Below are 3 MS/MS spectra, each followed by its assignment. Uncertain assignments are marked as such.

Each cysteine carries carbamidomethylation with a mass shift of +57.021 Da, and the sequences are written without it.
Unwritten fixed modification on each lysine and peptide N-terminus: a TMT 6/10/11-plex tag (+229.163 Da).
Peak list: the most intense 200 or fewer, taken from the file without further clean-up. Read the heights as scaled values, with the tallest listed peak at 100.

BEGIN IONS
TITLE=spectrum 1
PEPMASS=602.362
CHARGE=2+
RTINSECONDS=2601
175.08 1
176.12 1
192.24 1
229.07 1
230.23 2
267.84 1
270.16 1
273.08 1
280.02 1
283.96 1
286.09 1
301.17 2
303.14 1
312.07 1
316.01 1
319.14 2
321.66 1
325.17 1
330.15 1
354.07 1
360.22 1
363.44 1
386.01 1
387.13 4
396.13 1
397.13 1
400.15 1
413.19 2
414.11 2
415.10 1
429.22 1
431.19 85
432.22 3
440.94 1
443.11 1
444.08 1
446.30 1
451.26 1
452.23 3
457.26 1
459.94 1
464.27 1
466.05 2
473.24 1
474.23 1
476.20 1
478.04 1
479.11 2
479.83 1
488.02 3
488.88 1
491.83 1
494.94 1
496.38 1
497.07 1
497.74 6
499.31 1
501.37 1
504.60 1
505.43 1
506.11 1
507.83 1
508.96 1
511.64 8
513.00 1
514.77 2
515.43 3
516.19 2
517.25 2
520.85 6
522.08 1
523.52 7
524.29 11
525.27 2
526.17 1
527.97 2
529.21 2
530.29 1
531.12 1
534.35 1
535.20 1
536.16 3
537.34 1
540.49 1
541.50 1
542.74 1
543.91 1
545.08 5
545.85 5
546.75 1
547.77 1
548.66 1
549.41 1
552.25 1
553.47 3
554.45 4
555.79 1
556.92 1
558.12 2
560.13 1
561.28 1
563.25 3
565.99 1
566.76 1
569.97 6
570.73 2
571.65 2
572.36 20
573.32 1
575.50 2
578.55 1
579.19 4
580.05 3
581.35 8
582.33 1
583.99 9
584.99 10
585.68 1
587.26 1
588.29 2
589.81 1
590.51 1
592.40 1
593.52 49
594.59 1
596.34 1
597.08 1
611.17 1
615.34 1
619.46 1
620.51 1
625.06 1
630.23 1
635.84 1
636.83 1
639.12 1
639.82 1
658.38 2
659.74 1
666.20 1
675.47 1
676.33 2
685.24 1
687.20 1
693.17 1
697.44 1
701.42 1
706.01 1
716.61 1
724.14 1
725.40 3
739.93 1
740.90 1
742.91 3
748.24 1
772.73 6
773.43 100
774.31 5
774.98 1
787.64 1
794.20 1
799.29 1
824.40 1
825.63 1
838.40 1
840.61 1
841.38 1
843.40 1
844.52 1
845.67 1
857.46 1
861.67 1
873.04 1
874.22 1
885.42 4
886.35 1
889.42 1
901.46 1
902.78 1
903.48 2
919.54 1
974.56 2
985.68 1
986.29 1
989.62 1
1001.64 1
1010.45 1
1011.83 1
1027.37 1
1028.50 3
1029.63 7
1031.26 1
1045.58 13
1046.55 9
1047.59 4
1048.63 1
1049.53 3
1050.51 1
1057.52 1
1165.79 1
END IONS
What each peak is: 773.43 b3 | 431.19 y4 | 593.52 parent-18^2+ | 1029.63 b6 | 774.31 b3 isotope | 885.42 y6-18 | 432.22 y4 isotope | 452.23 y6^2+ | 658.38 b2 | 886.35 y6-18 isotope
Putative peptide: AKDAGQR
Est. probability: 75%

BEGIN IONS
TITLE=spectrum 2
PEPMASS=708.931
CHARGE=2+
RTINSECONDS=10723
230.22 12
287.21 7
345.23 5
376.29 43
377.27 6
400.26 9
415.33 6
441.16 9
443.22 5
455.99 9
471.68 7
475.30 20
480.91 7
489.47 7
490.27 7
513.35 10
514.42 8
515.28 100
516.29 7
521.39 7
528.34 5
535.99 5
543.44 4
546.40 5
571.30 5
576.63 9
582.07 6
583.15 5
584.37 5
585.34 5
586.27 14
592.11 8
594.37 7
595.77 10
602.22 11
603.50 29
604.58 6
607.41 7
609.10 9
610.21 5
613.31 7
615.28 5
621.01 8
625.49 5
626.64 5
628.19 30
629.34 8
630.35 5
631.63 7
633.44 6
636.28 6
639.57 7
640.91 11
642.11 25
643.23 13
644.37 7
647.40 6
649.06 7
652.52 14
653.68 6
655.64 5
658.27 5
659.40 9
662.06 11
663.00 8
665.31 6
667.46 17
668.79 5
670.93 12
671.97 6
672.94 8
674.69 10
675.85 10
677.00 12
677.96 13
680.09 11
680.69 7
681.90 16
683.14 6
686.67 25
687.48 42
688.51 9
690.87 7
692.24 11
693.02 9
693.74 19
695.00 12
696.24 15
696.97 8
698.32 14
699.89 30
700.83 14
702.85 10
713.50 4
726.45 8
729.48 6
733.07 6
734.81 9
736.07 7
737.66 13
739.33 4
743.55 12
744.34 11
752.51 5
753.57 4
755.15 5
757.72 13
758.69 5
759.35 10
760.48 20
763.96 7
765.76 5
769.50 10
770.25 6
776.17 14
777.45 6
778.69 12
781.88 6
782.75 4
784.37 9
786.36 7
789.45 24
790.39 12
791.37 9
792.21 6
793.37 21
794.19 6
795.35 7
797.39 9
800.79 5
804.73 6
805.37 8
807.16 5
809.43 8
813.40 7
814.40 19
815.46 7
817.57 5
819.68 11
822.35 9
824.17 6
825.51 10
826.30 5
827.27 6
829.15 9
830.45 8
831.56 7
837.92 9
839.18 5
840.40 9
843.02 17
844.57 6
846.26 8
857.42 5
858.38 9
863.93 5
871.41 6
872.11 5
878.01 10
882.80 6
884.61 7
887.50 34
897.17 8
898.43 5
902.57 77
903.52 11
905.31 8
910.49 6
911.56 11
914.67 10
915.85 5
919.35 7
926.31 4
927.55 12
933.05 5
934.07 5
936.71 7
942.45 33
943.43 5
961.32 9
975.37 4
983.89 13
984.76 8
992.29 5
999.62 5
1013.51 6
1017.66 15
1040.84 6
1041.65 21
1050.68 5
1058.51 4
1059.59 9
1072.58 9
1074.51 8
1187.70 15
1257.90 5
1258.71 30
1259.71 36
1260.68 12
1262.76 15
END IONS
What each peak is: 515.28 b2 | 902.57 y6 | 376.29 y1 | 699.89 parent-18^2+ | 603.50 y3 | 1041.65 b7 | 814.40 b5 | 586.27 b3 | 927.55 b6 | 903.52 y6 isotope | 797.39 b5-17 | 815.46 b5 isotope | 516.29 b2 isotope | 490.27 y2 | 910.49 b6-17 | 604.58 y3 isotope | 377.27 y1 isotope
Putative peptide: ERAIDLNK
Est. probability: 40%

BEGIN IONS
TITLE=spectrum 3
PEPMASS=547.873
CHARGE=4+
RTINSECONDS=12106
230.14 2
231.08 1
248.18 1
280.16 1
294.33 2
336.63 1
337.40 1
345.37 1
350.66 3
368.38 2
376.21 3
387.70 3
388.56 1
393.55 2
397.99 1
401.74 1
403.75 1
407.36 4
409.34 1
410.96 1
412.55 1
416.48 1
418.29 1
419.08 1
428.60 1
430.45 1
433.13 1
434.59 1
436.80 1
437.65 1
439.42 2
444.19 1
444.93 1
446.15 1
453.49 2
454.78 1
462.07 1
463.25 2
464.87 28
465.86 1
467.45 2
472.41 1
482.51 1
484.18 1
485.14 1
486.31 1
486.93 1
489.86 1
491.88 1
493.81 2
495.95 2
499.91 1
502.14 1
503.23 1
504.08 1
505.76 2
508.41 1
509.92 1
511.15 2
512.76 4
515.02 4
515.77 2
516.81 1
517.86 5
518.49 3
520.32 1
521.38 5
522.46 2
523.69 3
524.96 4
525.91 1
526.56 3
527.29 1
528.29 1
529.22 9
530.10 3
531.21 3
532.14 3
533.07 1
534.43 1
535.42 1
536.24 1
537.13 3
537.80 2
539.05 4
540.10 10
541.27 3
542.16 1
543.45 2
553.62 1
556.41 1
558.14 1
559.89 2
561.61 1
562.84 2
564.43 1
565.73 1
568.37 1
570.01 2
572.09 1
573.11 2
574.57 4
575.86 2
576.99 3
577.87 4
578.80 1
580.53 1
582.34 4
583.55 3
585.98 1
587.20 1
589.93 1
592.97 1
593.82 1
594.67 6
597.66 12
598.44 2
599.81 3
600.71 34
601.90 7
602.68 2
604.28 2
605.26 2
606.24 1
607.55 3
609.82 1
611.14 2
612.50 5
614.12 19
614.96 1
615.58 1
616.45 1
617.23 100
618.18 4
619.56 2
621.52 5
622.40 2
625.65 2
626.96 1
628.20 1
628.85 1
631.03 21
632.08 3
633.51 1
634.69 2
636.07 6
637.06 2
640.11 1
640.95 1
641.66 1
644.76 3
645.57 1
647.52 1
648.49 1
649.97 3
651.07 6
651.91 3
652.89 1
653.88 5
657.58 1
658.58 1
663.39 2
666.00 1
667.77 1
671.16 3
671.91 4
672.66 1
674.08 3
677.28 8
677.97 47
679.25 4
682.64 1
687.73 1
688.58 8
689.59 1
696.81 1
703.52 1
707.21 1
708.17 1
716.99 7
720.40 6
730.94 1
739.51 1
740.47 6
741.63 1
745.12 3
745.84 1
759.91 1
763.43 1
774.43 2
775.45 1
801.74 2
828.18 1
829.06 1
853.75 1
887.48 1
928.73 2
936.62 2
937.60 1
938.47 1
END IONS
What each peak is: 464.87 b4^2+ | 631.03 y7^2+ | 688.58 y8^2+ | 376.21 y1
Putative peptide: KILDIITSLKK
Est. probability: 90%
Formula: C91[13C]16H190N18[15N]4O24; Intensity explained: 9%; Order not fixed by the main ion series: K1-L3, I5-K10

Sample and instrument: The sample was taken from Rattus norvegicus. Recorded for this sample: strain: Han Wistar (RjHan:WI); time: 12 weeks on diet; diet: CDAA and CSAA animals mixed in one TMT plex. The enzyme used for digestion was trypsin. Fragmentation was carried out by CID, with Orbitrap Fusion Lumos as the instrument. Fragment tolerance: 0.5 m/z.